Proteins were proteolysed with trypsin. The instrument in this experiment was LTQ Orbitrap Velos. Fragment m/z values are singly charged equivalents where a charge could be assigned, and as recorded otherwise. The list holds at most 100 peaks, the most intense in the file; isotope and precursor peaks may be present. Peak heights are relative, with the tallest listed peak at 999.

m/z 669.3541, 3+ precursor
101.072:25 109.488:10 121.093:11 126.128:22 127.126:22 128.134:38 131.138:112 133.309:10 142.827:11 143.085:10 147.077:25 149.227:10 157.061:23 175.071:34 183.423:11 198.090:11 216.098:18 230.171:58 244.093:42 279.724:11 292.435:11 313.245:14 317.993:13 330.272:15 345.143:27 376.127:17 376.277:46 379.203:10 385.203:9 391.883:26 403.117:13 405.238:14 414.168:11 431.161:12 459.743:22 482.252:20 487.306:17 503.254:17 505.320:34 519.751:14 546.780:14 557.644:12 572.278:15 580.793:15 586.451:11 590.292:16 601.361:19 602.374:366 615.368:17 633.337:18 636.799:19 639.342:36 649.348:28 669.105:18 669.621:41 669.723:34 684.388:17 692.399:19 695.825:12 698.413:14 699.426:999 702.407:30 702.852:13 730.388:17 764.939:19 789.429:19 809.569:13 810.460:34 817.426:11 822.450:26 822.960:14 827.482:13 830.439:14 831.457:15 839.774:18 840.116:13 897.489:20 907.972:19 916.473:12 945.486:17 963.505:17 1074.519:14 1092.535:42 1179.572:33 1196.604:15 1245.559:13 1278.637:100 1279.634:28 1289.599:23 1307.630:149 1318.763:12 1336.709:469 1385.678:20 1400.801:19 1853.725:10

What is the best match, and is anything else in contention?
SSSTDQK(tmt)ESQPPEK(tmt)
Match confidence: 99%

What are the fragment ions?
y4: 699.43
y3: 602.37
b10: 1307.63
tag reporter: 131.14
intact tag: 230.17
y1: 376.28
b3-H2O: 244.09
b8: 1092.54
tag reporter: 128.13
y5-NH3: 810.46
b2: 175.07
y2: 505.32
b9: 1179.57
a10: 1279.63
b4-H2O: 345.14
y10++: 822.45
Q immonium: 101.07
a2: 147.08
b2-H2O: 157.06
tag reporter: 127.13
tag reporter: 126.13
y6-NH3: 897.49
b7++: 482.25
y8-NH3++: 692.40
y12-NH3++: 907.97
y9++: 764.94
y8: 1400.80
internal-SQ: 216.10
b7: 963.51
b7-H2O: 945.49
y2-H2O: 487.31
internal-QK(tmt)E: 615.37
b9++: 590.29
y5-H2O++: 405.24
b8++: 546.78
b8-H2O: 1074.52
b11++: 702.85
y5: 827.48
internal-SQ-H2O: 198.09